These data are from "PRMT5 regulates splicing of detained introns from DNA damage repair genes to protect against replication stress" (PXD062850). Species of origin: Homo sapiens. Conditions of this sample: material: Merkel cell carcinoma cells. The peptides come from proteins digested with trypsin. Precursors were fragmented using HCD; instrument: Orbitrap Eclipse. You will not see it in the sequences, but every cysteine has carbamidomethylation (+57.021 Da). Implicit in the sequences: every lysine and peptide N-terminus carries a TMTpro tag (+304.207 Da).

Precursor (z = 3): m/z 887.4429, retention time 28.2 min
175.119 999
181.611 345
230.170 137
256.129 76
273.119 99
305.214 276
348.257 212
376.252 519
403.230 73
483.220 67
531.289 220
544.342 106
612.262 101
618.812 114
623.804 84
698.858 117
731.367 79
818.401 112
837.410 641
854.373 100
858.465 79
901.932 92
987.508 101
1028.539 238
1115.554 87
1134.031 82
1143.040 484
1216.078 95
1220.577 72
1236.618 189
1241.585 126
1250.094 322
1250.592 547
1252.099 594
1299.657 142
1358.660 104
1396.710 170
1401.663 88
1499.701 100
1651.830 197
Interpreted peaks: 175.119 is y1, 256.129 is PGT internal, 273.119 is y2-NH3, 305.214 is intact tag, 348.257 is a1, 376.252 is b1, 403.230 is y3, 483.220 is PAGQE internal, 531.289 is y4, 544.342 is b3, 698.858 is y13 2+, 731.367 is y6, 818.401 is y7, 858.465 is b6, 901.932 is y17 2+, 1028.539 is y9, 1134.031 is y22-H2O 2+, 1143.040 is y22 2+, 1299.657 is y12, 1396.710 is y13, 1651.830 is y16
Peptide: APAGQEEPGTPPSSPLSAEQLDR plus a sodium ion in place of a proton (+21.982 Da), site not determined (good, 90%)
Source protein: Uracil-DNA glycosylase (UNG, P13051) | Location: 51-73 | Organism: Homo sapiens